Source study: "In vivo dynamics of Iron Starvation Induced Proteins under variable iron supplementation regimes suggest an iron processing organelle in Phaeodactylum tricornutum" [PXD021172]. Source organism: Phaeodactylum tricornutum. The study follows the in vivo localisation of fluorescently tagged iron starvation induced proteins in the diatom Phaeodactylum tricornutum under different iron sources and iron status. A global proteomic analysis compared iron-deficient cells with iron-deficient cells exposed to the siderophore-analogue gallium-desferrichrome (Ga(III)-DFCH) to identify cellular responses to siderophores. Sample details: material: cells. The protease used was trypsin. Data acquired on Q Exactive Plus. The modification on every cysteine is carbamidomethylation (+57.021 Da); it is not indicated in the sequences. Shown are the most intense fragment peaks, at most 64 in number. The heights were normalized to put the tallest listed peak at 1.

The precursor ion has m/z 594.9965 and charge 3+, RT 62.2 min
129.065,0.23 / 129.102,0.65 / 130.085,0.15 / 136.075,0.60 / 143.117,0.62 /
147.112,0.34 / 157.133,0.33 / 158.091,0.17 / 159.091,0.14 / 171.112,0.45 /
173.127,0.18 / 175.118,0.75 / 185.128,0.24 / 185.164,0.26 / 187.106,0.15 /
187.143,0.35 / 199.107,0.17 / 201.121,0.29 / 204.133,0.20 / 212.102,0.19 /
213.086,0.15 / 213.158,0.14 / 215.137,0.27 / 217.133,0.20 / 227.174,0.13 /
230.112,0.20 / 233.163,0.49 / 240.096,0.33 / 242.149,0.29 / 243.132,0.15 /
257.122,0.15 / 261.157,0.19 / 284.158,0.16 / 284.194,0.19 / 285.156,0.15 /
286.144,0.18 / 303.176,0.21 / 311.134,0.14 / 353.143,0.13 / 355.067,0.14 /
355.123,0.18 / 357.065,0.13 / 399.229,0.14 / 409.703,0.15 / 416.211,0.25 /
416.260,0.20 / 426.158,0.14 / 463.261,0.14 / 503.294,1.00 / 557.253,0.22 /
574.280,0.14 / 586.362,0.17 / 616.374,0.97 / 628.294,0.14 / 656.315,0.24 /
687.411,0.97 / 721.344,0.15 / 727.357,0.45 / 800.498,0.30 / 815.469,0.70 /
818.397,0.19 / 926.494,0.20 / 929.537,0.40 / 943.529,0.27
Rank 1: VAIEQDALQQALSLQR
Posterior probability: 0.99
Other contenders: n/a
Mods: none
Formula: C76H131N23O26
Calculated mass: 1781.9636 Da
Precursor mass error: +2.3 ppm
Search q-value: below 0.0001
Protein match: Conserved Oligomeric Golgi complex subunit 6 C-terminal domain-containing protein (PHATRDRAFT_44715, B7FVD5)
Matched peaks: 503.294: y4+, 616.374: y5+, 687.411: y6+, 175.118: y1+, 815.469: y7+, 143.117: a2+, 171.112: b2+, 727.357: b7+, 157.133: int. AI-CO, 242.149: int. LQ, 201.121: int. LS, 943.529: y8+, 215.137: int. IE-CO, 656.315: b6+, 185.128: int. AI, 303.176: y2+, 926.494: y8-NH3+, 416.260: y3+, 284.194: b3+, 173.127: int. LS-CO, 158.091: y1-NH3+, 243.132: int. IE, 257.122: int. QQ, 463.261: y8-H2O++, 399.229: y3-NH3+